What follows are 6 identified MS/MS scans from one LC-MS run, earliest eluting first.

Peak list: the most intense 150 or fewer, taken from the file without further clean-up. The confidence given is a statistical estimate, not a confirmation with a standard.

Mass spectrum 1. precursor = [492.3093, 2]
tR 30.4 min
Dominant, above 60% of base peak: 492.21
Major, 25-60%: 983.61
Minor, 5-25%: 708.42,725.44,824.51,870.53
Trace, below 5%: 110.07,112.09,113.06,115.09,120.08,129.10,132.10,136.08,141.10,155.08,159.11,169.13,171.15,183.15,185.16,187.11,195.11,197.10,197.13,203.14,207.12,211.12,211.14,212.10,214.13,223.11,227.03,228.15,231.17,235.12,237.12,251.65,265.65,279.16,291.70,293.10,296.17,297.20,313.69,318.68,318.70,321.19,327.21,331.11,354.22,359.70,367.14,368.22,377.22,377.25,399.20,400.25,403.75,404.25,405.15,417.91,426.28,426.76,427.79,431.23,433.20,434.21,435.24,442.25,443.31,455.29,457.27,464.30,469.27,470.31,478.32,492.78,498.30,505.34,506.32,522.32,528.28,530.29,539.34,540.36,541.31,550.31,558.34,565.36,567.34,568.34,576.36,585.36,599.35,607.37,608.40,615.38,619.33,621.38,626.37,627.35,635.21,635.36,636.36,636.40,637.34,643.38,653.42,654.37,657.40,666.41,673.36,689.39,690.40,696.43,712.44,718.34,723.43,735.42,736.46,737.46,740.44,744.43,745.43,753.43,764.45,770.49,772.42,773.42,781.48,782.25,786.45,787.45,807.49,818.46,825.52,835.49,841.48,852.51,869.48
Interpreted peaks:
- 132.10: y1
- 203.14: y2
- 558.34: y5
- 657.40: y6
- 770.49: y7
- 214.13: b2
- 327.21: b3
- 426.28: b4
- 291.70: b5(2+)
- 653.42: b6
- 781.48: b7
- 426.76: b8(2+)
- 541.31: y5-NH3
- 455.29: y8-NH3(2+)
- 197.10: b2-NH3
- 565.36: b5-NH3
- 636.40: b6-NH3
- 318.70: b6-NH3(2+)
- 764.45: b7-NH3
- 835.49: b8-NH3
- 983.61: prec
- 112.09: imm(R-NH3)
Candidate peptides: {"GRLVRAQAL": 0.90}

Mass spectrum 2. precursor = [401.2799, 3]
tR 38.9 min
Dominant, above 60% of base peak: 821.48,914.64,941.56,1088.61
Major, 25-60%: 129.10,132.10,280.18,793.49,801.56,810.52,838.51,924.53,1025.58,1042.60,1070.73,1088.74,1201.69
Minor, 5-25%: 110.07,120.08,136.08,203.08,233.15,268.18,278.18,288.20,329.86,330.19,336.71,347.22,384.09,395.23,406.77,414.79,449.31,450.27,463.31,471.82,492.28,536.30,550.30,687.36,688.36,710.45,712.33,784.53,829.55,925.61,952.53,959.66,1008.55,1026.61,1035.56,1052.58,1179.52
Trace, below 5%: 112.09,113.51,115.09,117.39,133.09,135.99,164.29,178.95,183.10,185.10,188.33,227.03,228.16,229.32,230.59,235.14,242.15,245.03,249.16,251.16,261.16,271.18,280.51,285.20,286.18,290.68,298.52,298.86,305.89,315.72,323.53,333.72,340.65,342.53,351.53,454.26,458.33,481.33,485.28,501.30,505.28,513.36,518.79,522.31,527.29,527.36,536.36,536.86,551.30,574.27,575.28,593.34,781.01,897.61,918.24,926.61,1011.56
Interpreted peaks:
- 132.10: y1
- 285.20: b2
- 829.55: b6
- 471.82: b7(2+)
- 1070.73: b8
- 268.18: b2-NH3
- 406.77: b6-NH3(2+)
- 925.61: b7-NH3
- 463.31: b7-NH3(2+)
- 527.36: b8-NH3(2+)
- 801.56: a6
- 112.09: imm(R-NH3)
- 120.08: imm(F)
- 926.61: b7-NH3 isotope
Candidate peptides: {"KRKRFLIKL": 0.90}

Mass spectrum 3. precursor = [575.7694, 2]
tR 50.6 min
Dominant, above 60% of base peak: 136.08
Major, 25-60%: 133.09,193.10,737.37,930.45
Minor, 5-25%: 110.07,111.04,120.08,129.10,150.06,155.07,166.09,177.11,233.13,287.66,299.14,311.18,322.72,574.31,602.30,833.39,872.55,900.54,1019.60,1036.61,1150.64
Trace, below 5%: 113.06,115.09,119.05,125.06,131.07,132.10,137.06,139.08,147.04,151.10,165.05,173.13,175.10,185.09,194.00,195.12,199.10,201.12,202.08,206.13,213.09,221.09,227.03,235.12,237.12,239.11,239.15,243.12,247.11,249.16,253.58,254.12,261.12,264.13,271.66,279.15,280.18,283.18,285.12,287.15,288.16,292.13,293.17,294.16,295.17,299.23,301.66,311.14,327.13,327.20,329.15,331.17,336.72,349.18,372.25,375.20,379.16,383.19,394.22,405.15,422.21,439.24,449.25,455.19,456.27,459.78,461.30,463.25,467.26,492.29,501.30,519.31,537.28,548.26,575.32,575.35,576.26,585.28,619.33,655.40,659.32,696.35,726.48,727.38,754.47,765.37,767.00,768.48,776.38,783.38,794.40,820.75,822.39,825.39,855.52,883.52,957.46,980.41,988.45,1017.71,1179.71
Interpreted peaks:
- 166.09: y1
- 329.15: y2
- 776.38: y5
- 833.39: y6
- 930.45: y7
- 221.09: b2
- 659.32: b6
- 822.39: b7
- 311.14: y2-H2O
- 193.10: a2
- 794.40: a7
- 311.18: int. PGR
- 439.24: int. PGRQ
- 455.19: int. QYY
- 602.30: int. PGRQY
- 765.37: int. PGRQYY
- 120.08: imm(F)
- 136.08: imm(Y)
Candidate peptides: {"GYPGRQYYF": 0.99}

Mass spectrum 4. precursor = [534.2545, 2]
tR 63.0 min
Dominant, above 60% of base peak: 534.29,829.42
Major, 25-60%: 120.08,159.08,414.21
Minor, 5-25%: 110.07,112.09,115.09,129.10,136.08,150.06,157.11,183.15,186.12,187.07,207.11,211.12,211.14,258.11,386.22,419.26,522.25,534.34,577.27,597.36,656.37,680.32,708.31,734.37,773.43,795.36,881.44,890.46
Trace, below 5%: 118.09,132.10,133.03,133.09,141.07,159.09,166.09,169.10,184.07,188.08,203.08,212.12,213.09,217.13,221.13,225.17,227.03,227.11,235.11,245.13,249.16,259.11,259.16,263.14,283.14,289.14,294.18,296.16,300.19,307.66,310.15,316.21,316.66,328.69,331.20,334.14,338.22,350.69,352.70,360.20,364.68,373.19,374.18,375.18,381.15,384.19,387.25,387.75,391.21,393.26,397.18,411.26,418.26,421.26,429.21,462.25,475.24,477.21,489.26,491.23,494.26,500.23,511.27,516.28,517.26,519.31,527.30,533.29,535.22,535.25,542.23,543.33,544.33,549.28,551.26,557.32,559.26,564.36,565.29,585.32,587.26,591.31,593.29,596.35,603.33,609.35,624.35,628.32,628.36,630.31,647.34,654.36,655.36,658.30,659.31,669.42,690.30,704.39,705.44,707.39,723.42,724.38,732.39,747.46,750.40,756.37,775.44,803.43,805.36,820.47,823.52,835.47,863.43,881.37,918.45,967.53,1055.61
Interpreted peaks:
- 150.06: y1
- 263.14: y2
- 360.20: y3
- 491.23: y4
- 647.34: y5
- 734.37: y6
- 881.44: y7
- 187.07: b2
- 334.14: b3
- 577.27: b5
- 289.14: b5(2+)
- 708.31: b6
- 805.36: b7
- 918.45: b8
- 630.31: y5-NH3
- 863.43: y7-H2O
- 559.26: b5-H2O
- 690.30: b6-H2O
- 159.08: a2
- 549.28: a5
- 680.32: a6
- 890.46: a8
- 375.18: int. SRM
- 391.21: int. FSR
- 462.25: int. AFSR
- 522.25: int. FSRM
- 112.09: imm(R-NH3)
- 120.08: imm(F)
- 188.08: b2 isotope
Candidate peptides: {"DAFSRMPLM": 0.99}

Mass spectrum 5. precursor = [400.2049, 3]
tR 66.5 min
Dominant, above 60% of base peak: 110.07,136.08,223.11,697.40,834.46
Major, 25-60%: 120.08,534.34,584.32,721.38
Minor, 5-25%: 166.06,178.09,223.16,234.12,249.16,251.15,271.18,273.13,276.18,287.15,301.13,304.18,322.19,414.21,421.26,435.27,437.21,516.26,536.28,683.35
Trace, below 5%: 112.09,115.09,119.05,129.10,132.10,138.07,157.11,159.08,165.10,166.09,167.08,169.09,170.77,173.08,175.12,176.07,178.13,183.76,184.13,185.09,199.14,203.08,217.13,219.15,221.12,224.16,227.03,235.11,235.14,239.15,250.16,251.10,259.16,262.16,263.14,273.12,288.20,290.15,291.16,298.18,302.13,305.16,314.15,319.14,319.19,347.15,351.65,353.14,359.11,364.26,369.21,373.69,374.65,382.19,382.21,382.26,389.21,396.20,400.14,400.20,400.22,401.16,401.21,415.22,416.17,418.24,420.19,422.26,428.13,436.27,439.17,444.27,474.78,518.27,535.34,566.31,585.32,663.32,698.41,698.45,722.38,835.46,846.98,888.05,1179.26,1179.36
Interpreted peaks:
- 166.09: y1
- 437.21: y3
- 536.28: y4
- 683.35: y5
- 304.18: b2
- 516.26: b4
- 663.32: b5
- 420.19: y3-NH3
- 518.27: y4-H2O
- 287.15: b2-NH3
- 276.18: a2
- 112.09: imm(R-NH3)
- 120.08: imm(F)
Candidate peptides: {"RFPDFVRDF": 0.90}
Further peaks fit a co-eluting peptide: SYIHYVFRL (3+, m/z 399.89): y1 132.10, b2 251.10, y2 288.20, y3 435.27, y4 534.34, y5 697.40, y6 834.46

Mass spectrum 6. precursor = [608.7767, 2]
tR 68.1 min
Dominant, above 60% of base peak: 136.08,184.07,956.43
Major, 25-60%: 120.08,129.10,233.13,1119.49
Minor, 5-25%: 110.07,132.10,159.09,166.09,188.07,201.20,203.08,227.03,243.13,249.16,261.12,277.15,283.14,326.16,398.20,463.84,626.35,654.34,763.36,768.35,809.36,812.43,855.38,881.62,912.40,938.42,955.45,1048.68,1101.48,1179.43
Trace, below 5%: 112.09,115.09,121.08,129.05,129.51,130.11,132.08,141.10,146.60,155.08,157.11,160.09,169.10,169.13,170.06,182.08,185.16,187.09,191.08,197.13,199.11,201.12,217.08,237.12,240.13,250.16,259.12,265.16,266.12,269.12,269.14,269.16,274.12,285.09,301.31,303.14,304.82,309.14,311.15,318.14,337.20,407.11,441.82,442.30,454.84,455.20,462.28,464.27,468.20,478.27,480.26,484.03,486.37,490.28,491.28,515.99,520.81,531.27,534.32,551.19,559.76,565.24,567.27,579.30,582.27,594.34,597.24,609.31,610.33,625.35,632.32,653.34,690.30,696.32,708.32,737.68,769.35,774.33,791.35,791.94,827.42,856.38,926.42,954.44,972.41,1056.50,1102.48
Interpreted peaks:
- 166.09: y1
- 582.27: y4
- 768.35: y5
- 855.38: y6
- 956.43: y7
- 1119.49: y8
- 261.12: b2
- 565.24: y4-NH3
- 938.42: y7-H2O
- 1101.48: y8-H2O
- 233.13: a2
- 274.12: int. SW
- 531.27: int. TSWR
- 112.09: imm(R-NH3)
- 120.08: imm(F)
- 136.08: imm(Y)
- 159.09: imm(W)
- 121.08: imm(F) isotope
- 160.09: imm(W) isotope
- 769.35: y5 isotope
- 856.38: y6 isotope
- 1102.48: y8-H2O isotope
Candidate peptides: {"PYTSWREMF": 0.99}

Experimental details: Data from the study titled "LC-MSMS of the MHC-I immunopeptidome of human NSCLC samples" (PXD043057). Sample: Homo sapiens. Proteogenomic study of the MHC class I immunopeptidome of primary non-small cell lung cancer tumors, using sample-specific RNA-seq databases to identify MHC I-associated peptides and classify them as mutated or unmutated tumor antigens. All runs are tumor samples from individual patients, some injected twice, with no treatment or control groups. The sample: material: lung tumor tissue; clinical group: non-small cell lung carcinoma; extract: MHC class I immunoprecipitation (W6/32), eluted peptides. Measurement was carried out with no protease digestion. Which instrument? orbitrap.